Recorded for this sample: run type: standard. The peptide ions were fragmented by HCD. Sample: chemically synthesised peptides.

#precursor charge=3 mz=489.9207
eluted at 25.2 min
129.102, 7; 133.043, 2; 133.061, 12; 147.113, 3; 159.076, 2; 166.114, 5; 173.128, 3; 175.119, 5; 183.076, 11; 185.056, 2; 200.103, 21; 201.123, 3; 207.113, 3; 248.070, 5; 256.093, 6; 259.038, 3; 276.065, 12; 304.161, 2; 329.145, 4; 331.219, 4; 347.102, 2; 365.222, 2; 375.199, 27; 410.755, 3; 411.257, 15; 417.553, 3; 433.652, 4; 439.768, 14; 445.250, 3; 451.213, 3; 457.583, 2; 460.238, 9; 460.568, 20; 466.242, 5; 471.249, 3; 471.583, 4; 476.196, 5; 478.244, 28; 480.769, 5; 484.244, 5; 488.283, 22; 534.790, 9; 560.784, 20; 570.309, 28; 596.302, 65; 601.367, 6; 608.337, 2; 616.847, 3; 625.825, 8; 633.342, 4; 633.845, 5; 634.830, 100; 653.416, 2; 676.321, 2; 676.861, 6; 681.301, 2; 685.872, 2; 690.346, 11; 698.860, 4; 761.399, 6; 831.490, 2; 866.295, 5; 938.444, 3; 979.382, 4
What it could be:
- AQEALHLAGMDRR - 99%
Mods: none
Formula: C60H102N22O19S
Explained intensity: 41%
Bond coverage: 7 of 12
Measured neutral mass: 1466.740 Da
Marked peaks: 166.114 y2 2+; 175.119 y1; 183.076 b2-NH3; 200.103 b2; 329.145 b3; 331.219 y2; 466.242 y12 3+; 478.244 y8 2+; 484.244 precursor-NH3 3+; 534.790 y9 2+; 570.309 y10 2+; 625.825 y11-H2O 2+; 634.830 y11 2+; 690.346 y12-NH3 2+; 698.860 y12 2+